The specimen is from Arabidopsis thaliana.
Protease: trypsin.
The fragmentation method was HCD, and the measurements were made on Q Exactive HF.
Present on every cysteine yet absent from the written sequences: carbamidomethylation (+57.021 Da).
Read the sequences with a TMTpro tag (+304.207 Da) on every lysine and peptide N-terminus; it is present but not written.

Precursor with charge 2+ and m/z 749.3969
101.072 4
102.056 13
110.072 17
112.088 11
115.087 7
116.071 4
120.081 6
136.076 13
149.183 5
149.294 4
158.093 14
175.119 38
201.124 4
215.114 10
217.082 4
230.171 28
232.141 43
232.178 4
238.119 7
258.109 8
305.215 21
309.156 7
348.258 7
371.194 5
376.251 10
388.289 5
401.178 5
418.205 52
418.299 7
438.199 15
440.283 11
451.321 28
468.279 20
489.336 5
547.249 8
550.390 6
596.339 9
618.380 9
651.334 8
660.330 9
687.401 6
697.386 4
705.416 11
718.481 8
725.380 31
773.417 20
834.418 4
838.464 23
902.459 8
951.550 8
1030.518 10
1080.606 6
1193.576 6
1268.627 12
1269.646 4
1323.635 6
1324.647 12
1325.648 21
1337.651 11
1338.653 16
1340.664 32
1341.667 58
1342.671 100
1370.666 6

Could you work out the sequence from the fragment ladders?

Precursor: m/z 749.3969; charge: 2+; neutral mass: 1496.779 Da.

Beginning at water plus a proton (19.018), read the y ions from the C-terminus:
y1 175.119: +156.101 = R
y2 232.141: +57.022 = G
y? 418.205: +186.064 = a gap consistent with W, or A + D, or E + G
y? 547.249: +129.044 = E
y? 660.330: +113.081 = L/I
y? 773.417: +113.087 = L/I
y? 902.459: +129.042 = E
y? 1030.518: +128.059 = Q
Remaining mass between the last y ion and MH+: 467.27 = Y with the terminal +304.21

The b ions, taken from the N-terminus, build up from a proton (1.007):
b1 468.279: +467.272 = Y with the terminal +304.21
b2 596.339: +128.060 = Q
b3 725.380: +129.041 = E
b4 838.464: +113.084 = L/I
b5 951.550: +113.086 = L/I

Putting the steps together: YQELLE[186.064]GR. This is not a full sequence. Each L may be isoleucine.

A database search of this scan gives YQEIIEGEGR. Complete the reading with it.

186.064: GE, 186.064 by calculation
Total: 1496.780 Da calculated, 1496.779 Da from the precursor.

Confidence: 0.99
Peak assignments: imm. Q at 101.072, imm. E at 102.056, imm. R-NH3 at 112.088, imm. Y at 136.076, y1-NH3 at 158.093, y1 at 175.119, y2-NH3 at 215.114, y2 at 232.141, whole tag at 305.215, internal QEI at 371.194, y4-NH3 at 401.178, y4 at 418.205, a1 at 440.283, b1 at 468.279, y5 at 547.249, b2 at 596.339, y6 at 660.330, a3 at 697.386, b3 at 725.380, y7 at 773.417, b4 at 838.464, y8 at 902.459, b5 at 951.550, y9 at 1030.518